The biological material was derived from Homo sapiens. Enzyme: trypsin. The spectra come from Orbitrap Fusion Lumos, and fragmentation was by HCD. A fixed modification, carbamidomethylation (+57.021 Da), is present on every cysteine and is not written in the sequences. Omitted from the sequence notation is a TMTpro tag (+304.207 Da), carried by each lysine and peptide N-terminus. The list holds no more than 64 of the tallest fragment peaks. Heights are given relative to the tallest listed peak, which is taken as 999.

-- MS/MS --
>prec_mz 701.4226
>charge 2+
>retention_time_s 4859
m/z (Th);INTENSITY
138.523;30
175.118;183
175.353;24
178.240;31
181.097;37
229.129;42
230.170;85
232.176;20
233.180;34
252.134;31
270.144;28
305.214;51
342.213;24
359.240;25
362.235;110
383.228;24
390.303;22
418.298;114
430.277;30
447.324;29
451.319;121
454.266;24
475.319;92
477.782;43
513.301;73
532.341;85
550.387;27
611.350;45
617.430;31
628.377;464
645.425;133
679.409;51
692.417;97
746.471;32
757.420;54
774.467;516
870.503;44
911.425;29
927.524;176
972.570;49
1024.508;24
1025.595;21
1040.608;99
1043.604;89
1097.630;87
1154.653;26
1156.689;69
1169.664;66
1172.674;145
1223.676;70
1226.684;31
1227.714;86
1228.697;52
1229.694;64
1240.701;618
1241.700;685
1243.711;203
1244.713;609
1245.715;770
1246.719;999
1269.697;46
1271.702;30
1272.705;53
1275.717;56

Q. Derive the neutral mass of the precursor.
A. Applying (m/z − 1.00728) × 2 yields 1400.831 Da.

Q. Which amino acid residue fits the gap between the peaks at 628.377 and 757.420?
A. Gap 129.043: glutamate (E), residue mass 129.043.

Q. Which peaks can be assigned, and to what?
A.
175.12 → y1 +R
359.24 → y3 +LA
430.28 → y4 +A
628.38 → y6 +PT
757.42 → y7 +E
870.50 → y8 +L
927.52 → y9 +G
1040.61 → y10 +L
362.24 → b1 +G
475.32 → b2 +L
532.34 → b3 +G
645.43 → b4 +L
774.47 → b5 +E
972.57 → b7 +PT
1043.60 → b8 +A
1156.69 → b9 +L
229.13 → y2-NH3
342.21 → y3-NH3
611.35 → y6-NH3
1025.60 → b8-H2O
447.32 → a2
617.43 → a4
746.47 → a5
692.42 → precursor-H2O²⁺
252.13 → internal PTA-H2O
270.14 → internal PTA
383.23 → internal PTAL
454.27 → internal PTALA
305.21 → cleaved tag

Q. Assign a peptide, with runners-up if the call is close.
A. GLGLEPTALAR
ID confidence: firm
Alternatives: none in contention

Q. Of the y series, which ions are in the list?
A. y1, y3, y4, y6, y7, y8, y9 and y10.